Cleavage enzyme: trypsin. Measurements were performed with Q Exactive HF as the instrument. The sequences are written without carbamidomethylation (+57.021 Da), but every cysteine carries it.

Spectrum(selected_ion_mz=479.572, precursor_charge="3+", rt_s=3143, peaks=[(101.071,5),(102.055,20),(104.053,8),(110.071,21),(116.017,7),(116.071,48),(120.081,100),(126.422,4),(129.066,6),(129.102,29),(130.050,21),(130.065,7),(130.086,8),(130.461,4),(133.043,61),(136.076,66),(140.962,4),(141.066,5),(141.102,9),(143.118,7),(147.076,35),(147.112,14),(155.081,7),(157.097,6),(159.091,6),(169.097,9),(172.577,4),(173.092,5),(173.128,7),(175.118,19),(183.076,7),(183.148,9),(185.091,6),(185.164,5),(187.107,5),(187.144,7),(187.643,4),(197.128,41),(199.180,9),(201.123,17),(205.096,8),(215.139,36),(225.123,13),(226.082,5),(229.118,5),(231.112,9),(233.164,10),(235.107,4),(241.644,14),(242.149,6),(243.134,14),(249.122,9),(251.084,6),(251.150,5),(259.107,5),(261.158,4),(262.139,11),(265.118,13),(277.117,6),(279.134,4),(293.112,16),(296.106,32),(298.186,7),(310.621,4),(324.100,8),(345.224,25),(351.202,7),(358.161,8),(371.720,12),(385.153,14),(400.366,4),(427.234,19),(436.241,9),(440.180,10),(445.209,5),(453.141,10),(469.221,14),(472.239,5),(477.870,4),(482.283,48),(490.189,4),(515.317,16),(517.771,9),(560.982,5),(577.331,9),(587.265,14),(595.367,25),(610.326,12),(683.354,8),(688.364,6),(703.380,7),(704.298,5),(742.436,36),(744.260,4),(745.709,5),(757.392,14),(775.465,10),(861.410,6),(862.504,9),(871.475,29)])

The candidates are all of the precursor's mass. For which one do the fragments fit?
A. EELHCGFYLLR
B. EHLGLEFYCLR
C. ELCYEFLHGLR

Answer: C
Count the b and y ions that match: 1 for A, 1 for B and 12 for C.

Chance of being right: 99%
Labelled peaks: 175.118 (y1), 345.224 (y3), 482.283 (y4), 241.644 (y4++), 595.367 (y5), 298.186 (y5++), 742.436 (y6), 371.720 (y6++), 871.475 (y7), 436.241 (y7++), 517.771 (y8++), 243.134 (b2), 427.234 (y7-H2O++), 225.123 (b2-H2O), 385.153 (b3-H2O), 102.055 (a1), 215.139 (a2), 440.180 (YEF internal), 453.141 (CYE internal), 110.071 (imm H), 120.081 (imm F), 133.043 (imm C(cam)), 136.076 (imm Y)